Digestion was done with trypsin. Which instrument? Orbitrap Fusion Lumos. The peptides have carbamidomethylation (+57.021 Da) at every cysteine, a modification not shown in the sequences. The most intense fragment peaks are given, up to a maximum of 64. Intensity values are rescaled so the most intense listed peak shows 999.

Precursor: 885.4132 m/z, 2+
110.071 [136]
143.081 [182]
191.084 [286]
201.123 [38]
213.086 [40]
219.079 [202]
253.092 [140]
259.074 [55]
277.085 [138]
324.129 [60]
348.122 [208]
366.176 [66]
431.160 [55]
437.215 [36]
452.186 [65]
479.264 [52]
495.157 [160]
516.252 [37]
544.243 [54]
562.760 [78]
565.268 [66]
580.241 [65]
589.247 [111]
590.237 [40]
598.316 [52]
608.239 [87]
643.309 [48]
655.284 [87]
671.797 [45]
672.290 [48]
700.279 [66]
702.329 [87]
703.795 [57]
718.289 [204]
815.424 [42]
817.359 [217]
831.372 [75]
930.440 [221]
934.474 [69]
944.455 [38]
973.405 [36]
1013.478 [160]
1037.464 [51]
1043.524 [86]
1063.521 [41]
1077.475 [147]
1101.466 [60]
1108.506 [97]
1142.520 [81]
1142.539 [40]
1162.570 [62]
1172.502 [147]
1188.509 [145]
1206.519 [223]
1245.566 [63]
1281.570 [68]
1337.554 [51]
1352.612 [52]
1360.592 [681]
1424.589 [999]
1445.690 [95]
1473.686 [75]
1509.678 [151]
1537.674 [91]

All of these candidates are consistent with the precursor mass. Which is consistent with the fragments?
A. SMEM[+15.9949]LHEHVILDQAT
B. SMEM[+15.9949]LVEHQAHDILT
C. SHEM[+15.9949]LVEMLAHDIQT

B
The counts of b and y ions that match are 5 for A, 14 for B and 1 for C.

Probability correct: 0.99
Peak identities: 598.316: y5; 934.474: y8; 1063.521: y9; 1162.570: y10; 219.079: b2; 348.122: b3; 495.157: b4; 608.239: b5; 973.405: b8; 1101.466: b9; 1172.502: b10; 655.284: b11^2+; 1424.589: b12; 1537.674: b13; 431.160: b4-CH4SO; 544.243: b5-CH4SO; 643.309: b6-CH4SO; 1037.464: b9-CH4SO; 1108.506: b10-CH4SO; 1245.566: b11-CH4SO; 1360.592: b12-CH4SO; 703.795: b12-H2O^2+; 817.359: b14-NH3^2+; 191.084: a2; 580.241: a5; 1509.678: a13; 253.092: internal HD; 259.074: internal EM[+15.9949]-H2O; 277.085: internal EM[+15.9949]; 324.129: internal AHD; 366.176: internal VEH; 437.215: internal AHDI; 452.186: internal QAHD; 110.071: immonium H